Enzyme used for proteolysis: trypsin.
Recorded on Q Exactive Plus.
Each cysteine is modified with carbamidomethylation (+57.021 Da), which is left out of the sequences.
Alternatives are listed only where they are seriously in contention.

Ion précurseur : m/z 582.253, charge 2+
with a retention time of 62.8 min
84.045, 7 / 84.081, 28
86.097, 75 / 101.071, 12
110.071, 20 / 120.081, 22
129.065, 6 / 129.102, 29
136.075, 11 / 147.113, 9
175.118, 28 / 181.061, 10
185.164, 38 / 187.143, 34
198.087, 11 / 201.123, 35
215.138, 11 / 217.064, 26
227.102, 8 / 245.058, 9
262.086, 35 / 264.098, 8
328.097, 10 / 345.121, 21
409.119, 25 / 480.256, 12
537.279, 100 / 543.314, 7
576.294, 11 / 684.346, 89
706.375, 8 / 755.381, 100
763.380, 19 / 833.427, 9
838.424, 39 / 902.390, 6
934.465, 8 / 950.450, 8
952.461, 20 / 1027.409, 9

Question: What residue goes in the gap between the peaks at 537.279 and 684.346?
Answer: Here the gap is 147.067, a match for phenylalanine (F) with its residue mass of 147.068.

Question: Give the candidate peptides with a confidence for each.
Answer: M[+15.9949]NM[+15.9949]AFGGTFR, 0.99

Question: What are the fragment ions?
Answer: y1 (175.118), y4 (480.256), y5 (537.279), y6 (684.346), y7 (755.381), b2 (262.086), b3 (409.119), y8-CH4SO (838.424), y9-CH4SO (952.461), b2-CH4SO (198.087), b2-NH3 (245.058), b3-CH4SO (345.121), imm F (120.081)